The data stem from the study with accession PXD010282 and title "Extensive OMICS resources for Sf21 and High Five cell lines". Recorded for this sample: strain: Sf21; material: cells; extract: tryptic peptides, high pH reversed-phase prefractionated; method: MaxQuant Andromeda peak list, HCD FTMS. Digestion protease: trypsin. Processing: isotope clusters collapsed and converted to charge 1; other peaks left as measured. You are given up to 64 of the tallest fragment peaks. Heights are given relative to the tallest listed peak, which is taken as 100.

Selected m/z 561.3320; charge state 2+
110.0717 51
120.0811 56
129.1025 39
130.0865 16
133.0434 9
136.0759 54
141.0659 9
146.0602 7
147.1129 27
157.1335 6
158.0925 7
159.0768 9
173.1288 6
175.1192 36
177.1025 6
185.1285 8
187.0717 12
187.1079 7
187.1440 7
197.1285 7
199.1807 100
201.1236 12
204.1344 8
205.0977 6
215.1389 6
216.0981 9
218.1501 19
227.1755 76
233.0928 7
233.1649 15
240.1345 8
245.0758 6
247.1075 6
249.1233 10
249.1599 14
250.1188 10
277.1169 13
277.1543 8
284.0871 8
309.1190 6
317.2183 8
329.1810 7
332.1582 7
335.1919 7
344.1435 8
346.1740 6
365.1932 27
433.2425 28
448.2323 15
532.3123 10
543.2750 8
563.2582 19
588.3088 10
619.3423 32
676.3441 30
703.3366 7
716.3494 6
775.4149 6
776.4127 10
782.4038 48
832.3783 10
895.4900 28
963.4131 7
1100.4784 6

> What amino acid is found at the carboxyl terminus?
Lysine, written K.

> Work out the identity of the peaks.
147.1129: y1, 218.1501: y2, 433.2425: y4, 532.3123: y5, 619.3423: y6, 782.4038: y7, 895.4900: y8, 227.1755: b2, 129.1025: y1-18, 130.0865: y1-17, 201.1236: y2-17, 329.1810: y3-17, 199.1807: a2, 187.1079: int(SV), 216.0981: int(SQ), 249.1599: int(IY-28), 277.1543: int(IY), 136.0759: imm. Y

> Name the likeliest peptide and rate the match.
* ILIYSVSQAK (prob. 99%)

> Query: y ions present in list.
y1, y2, y4, y5, y6, y7 and y8.

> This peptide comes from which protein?
WD repeat-containing protein 43 (LOC118276988, A0A9R0DY07, Spodoptera frugiperda), residues 85 to 94; number of other genes with the same peptide: 1.